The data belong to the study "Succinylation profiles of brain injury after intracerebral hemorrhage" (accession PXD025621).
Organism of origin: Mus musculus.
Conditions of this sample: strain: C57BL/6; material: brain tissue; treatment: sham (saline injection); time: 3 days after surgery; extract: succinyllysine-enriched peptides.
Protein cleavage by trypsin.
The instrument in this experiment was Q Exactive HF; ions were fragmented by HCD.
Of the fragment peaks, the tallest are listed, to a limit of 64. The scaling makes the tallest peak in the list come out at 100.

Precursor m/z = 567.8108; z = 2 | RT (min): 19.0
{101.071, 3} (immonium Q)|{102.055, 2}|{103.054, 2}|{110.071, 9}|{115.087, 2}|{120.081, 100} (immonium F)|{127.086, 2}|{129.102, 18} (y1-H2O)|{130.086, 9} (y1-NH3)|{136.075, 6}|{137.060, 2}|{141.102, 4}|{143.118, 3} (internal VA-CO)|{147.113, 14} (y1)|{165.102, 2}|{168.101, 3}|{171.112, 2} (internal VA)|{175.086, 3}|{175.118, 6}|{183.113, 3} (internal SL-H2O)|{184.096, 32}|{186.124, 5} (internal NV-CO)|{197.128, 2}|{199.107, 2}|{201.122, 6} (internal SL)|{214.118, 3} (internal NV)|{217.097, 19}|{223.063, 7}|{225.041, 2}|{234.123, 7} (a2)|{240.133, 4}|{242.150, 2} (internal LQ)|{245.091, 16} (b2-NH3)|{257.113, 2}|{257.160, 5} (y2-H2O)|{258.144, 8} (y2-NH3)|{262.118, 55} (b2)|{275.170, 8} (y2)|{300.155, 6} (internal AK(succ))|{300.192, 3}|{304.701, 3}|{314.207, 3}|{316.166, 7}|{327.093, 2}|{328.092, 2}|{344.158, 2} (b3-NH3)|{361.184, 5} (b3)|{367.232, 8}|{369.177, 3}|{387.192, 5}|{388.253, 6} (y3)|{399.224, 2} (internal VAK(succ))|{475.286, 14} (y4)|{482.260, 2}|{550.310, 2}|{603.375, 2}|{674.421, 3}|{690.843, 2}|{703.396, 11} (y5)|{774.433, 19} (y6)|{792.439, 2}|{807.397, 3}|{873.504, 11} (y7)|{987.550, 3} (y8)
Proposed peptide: FNVAK(succ)SLQK 0.99
Modifications: succinylation on K5
Molecular formula: C51H83N13O16
Monoisotopic mass: 1133.6081 Da
Explained intensity: 68%
Bond coverage: 8 of 8
Stretches of unproven order: none